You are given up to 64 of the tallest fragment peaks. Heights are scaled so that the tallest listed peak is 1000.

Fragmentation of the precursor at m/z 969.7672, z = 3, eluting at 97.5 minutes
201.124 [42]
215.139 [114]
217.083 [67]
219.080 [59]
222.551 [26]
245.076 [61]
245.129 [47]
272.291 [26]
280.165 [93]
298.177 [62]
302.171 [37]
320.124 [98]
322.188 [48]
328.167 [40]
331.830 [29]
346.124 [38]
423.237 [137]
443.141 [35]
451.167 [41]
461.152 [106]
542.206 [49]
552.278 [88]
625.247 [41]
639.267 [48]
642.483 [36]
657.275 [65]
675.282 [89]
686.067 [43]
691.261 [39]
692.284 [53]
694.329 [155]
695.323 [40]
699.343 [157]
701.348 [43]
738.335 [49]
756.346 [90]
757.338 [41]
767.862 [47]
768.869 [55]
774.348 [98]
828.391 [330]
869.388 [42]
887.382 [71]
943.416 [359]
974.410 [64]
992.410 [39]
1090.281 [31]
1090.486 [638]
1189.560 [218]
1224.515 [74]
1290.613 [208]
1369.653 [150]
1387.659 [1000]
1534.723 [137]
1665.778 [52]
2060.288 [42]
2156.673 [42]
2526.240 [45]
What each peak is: 322.188 -> y2 +FR; 423.237 -> y3 +T; 552.278 -> y4 +E; 699.343 -> y5 +F; 828.391 -> y6 +E; 943.416 -> y7 +D; 1090.486 -> y8 +F; 1189.560 -> y9 +V; 1290.613 -> y10 +T; 1387.659 -> y11 +P; 694.329 -> y11++; 1534.723 -> y12 +F; 767.862 -> y12++; 1665.778 -> y13 +M; 215.139 -> b2 +TL; 302.171 -> b3 +S; 675.282 -> b6 +EED; 774.348 -> b7 +V; 992.410 -> b9 +MS; 1369.653 -> y11-H2O; 657.275 -> b6-H2O; 756.346 -> b7-H2O; 887.382 -> b8-H2O; 974.410 -> b9-H2O; 1224.515 -> b11-H2O; 201.124 -> int(LS); 217.083 -> int(SE); 219.080 -> int(MS); 245.076 -> int(ED); 245.129 -> int(FP); 280.165 -> int(PTV-H2O); 298.177 -> int(PTV); 346.124 -> int(SEE); 461.152 -> int(SEED)
Plausible peptides:
* TLSEEDVMSYSMFPTVFDEFETFR | 99%
Theoretical neutral mass: 2906.2667 Da
Error: +4.5 ppm
Bonds covered: 17 of 23
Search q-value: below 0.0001
Neutral mass: 2906.280 Da

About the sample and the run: The peptides come from proteins digested with trypsin. Fragmentation used: HCD.